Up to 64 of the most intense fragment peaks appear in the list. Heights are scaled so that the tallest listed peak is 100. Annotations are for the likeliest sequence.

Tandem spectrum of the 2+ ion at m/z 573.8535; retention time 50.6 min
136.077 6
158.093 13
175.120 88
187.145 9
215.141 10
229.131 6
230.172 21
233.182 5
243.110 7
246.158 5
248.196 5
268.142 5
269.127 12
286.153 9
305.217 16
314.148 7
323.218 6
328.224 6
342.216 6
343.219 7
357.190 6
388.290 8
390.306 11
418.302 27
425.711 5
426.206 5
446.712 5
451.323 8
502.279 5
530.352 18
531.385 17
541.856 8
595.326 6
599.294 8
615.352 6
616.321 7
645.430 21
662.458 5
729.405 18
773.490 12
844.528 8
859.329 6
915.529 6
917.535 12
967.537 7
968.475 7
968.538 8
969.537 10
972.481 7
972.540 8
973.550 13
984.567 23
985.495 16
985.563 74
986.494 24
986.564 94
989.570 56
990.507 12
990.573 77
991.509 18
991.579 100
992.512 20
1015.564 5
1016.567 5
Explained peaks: y1 175.12; y4 502.28; y5 616.32; y6 729.41; b1 418.30; b2 531.39; b3 645.43; b4 773.49; b5 844.53; y1-NH3 158.09; y2-NH3 286.15; y3-NH3 357.19; y5-NH3 599.29; a1 390.31; internal NQA 314.15; intact tag 305.22
Interpretation: [TMTpro]-ILNQAQR - 0.99
Mods: a TMTpro tag on the N-terminus | Theoretical neutral mass: 1145.6841 Da | Cleavages seen: 6 of 6 | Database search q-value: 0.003 | Species: Mus musculus | Order not fixed by the main ion series: none

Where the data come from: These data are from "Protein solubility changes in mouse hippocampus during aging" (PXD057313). This one is from Mus musculus. The sample: run type: fraction series; material: hippocampus; fraction: 1. Cleavage enzyme: trypsin. Instrument = Orbitrap Exploris 480; fragmentation = HCD.